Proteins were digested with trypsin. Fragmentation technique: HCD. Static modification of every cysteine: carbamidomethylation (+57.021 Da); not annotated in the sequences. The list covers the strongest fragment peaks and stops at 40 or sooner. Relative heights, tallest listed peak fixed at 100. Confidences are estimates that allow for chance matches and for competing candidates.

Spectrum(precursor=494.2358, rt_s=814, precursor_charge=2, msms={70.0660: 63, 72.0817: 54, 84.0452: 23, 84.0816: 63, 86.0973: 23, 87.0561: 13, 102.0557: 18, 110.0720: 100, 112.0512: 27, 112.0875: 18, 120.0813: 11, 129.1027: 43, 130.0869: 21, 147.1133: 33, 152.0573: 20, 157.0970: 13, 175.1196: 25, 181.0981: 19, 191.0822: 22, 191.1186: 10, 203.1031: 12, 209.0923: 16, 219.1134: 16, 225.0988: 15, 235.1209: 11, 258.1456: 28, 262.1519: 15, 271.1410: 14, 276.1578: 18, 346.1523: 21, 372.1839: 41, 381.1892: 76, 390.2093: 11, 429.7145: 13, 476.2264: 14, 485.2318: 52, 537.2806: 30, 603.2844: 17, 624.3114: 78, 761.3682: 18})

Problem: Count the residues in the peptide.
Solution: A total of 8 residues.

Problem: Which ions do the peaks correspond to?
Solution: 175.1196: y1 | 262.1519: y2 | 390.2093: y3 | 537.2806: y4 | 624.3114: y5 | 761.3682: y6 | 381.1892: y6(2+) | 429.7145: y7(2+) | 372.1839: y6-H2O(2+) | 209.0923: b2-H2O | 346.1523: b3-H2O | 102.0557: a1 | 485.2318: p-H2O(2+) | 225.0988: int(HS) | 235.1209: int(PH) | 70.0660: imm. P | 84.0452: imm. E-H2O | 110.0720: imm. H | 112.0875: imm. R-NH3 | 120.0813: imm. F

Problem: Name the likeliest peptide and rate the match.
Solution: EPHSFQSR
Conf.: 99%

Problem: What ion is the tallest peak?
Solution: m/z 110.0720 is imm. H: the immonium ion of histidine.